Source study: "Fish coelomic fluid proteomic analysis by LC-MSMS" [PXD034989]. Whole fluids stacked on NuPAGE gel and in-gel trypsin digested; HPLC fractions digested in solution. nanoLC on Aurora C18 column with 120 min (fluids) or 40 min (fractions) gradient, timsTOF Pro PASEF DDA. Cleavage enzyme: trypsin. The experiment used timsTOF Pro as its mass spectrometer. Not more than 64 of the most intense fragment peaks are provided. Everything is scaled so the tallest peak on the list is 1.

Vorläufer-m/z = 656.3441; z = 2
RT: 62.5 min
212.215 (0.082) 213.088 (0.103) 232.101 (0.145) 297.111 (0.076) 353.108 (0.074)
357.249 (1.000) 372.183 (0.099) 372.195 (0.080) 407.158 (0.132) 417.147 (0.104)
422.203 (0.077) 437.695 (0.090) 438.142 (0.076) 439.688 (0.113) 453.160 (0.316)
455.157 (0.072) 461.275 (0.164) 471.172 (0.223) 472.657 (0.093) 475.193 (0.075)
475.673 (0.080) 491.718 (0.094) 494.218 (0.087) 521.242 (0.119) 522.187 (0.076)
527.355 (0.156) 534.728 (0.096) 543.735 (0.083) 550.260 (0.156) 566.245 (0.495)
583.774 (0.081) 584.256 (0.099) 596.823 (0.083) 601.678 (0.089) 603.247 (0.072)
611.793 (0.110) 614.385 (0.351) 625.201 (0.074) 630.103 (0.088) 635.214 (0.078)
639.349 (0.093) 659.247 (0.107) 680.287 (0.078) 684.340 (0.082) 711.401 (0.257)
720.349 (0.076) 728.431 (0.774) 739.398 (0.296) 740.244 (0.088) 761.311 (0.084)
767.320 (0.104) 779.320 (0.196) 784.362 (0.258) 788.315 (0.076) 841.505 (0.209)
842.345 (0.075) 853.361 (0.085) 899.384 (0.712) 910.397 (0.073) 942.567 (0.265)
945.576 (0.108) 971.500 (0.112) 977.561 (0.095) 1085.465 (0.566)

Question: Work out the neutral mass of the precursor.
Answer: In daltons, 1310.674, from (m/z − 1.00728) × 2.

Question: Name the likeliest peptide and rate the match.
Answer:
- [-17.0265]-QEETLNSGIPIK, firm, 99%

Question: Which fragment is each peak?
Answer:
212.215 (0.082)[n/a] 213.088 (0.103)[a2] 232.101 (0.145)[n/a] 297.111 (0.076)[n/a] 353.108 (0.074)[n/a]
357.249 (1.000)[y3] 372.183 (0.099)[n/a] 372.195 (0.080)[n/a] 407.158 (0.132)[n/a] 417.147 (0.104)[n/a]
422.203 (0.077)[n/a] 437.695 (0.090)[n/a] 438.142 (0.076)[n/a] 439.688 (0.113)[n/a] 453.160 (0.316)[b4-18]
455.157 (0.072)[n/a] 461.275 (0.164)[n/a] 471.172 (0.223)[b4] 472.657 (0.093)[n/a] 475.193 (0.075)[n/a]
475.673 (0.080)[n/a] 491.718 (0.094)[n/a] 494.218 (0.087)[n/a] 521.242 (0.119)[n/a] 522.187 (0.076)[n/a]
527.355 (0.156)[y5] 534.728 (0.096)[n/a] 543.735 (0.083)[n/a] 550.260 (0.156)[n/a] 566.245 (0.495)[b5-18]
583.774 (0.081)[n/a] 584.256 (0.099)[b5] 596.823 (0.083)[n/a] 601.678 (0.089)[n/a] 603.247 (0.072)[n/a]
611.793 (0.110)[n/a] 614.385 (0.351)[y6] 625.201 (0.074)[n/a] 630.103 (0.088)[n/a] 635.214 (0.078)[n/a]
639.349 (0.093)[n/a] 659.247 (0.107)[n/a] 680.287 (0.078)[b6-18] 684.340 (0.082)[n/a] 711.401 (0.257)[y7-17]
720.349 (0.076)[n/a] 728.431 (0.774)[y7] 739.398 (0.296)[n/a] 740.244 (0.088)[n/a] 761.311 (0.084)[n/a]
767.320 (0.104)[b7-18] 779.320 (0.196)[n/a] 784.362 (0.258)[n/a] 788.315 (0.076)[n/a] 841.505 (0.209)[y8]
842.345 (0.075)[b8] 853.361 (0.085)[n/a] 899.384 (0.712)[n/a] 910.397 (0.073)[n/a] 942.567 (0.265)[y9]
945.576 (0.108)[n/a] 971.500 (0.112)[n/a] 977.561 (0.095)[n/a] 1085.465 (0.566)[n/a]